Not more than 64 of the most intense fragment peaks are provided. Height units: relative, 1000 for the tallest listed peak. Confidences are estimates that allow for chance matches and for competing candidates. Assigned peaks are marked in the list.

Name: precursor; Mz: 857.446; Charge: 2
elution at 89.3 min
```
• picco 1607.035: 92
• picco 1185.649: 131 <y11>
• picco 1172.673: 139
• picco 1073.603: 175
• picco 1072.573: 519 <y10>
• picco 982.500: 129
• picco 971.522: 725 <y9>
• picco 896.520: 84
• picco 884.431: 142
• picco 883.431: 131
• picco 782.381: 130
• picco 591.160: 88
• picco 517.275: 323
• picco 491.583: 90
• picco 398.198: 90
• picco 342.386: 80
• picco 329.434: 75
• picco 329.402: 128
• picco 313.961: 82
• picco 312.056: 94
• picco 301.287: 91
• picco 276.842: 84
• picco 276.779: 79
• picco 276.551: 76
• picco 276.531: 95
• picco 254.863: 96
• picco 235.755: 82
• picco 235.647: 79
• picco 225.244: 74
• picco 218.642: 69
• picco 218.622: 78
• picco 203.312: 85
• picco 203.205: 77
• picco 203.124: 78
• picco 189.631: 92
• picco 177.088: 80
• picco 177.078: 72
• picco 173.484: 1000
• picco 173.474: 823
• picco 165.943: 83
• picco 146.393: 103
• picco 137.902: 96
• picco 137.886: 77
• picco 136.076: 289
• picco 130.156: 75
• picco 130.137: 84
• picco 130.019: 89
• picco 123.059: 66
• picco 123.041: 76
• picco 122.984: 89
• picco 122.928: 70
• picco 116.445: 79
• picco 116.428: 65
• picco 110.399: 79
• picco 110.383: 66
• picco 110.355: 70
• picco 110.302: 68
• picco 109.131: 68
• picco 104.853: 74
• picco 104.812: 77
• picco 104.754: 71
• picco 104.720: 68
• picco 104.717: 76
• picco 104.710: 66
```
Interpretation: TPC(+57.02)GLLTPDVLDAVSR
Est. probability: 0.60
Also possible: none of these (0.40)
Precursor neutral mass: 1712.877 Da

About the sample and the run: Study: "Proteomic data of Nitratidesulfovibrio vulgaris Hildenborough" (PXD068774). The sample was sourced from Nitratidesulfovibrio vulgaris str. Hildenborough. The study examines how the sulfonamide antibiotic sulfamethoxazole (SMX) affects the physiology and proteome of the sulfate-reducing bacterium Nitratidesulfovibrio vulgaris Hildenborough, which transforms SMX anaerobically. Triplicate cultures grown on hydrogen plus acetate with sulfate, with or without 100 µM SMX, and SMX cultures grown with lactate and sulfate were harvested in stationary phase for label-free shotgun proteomics. Peptides were generated by digestion with trypsin. Fragment spectra were generated by HCD and measured on Orbitrap Fusion.